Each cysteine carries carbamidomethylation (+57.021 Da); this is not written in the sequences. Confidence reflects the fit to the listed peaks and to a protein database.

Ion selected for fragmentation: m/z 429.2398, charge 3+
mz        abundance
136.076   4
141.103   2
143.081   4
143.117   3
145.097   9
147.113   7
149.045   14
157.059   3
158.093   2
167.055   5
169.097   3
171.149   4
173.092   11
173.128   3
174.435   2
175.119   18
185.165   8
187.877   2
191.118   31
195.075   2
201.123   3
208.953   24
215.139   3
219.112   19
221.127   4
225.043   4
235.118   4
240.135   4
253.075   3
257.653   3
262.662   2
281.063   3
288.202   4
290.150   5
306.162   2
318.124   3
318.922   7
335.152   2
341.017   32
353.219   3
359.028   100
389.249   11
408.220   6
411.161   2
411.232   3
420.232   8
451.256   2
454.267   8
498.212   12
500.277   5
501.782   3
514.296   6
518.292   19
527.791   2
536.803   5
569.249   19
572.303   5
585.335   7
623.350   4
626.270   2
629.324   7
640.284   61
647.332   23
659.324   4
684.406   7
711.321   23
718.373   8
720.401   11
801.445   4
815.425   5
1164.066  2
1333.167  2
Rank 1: QKLTPAEETLR (99%)
PTMs: none; Chemical formula: C55H96N16O19; Precursor mass error: -4.8 ppm; Cleavages seen: 8 of 10; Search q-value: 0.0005; Source protein: Uncharacterized protein C7orf50 homolog isoform X2 (CUNH7orf50, A0A9J7GX90); Order taken from the database: Q1-L3
Fragment annotation:
158.093 y1-NH3
175.119 y1
240.135 b2-NH3
288.202 y2
306.162 y8^3
353.219 b3-NH3
389.249 y3
408.220 y7^2
454.267 b4-NH3
500.277 y4-H2O
518.292 y4
629.324 y5-H2O
647.332 y5
718.373 y6
815.425 y7
Apparently also in the isolation window: FAAAYCR, charge 2, m/z 429.70; its peaks: b2 219.112, b3 290.150, y2 335.152, y3 498.212, y4 569.249, y5 640.284, y6 711.321

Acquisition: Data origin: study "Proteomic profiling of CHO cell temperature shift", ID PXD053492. Source species: Cricetulus griseus. The study asks how lowering culture temperature changes the proteome of a monoclonal antibody-producing CHO-K1 cell line. Shake-flask cultures were grown at 37 °C, and after 48 h some flasks were shifted to 31 °C while the others stayed at 37 °C. Cells were sampled for label-free LC-MS/MS proteomics. Sample details: strain: CHO-K1 (monoclonal antibody producing); material: cells; medium: SFM-II; treatment: 37 °C (no shift). Digestion was done with trypsin. How were the spectra acquired? On Orbitrap Eclipse, using HCD.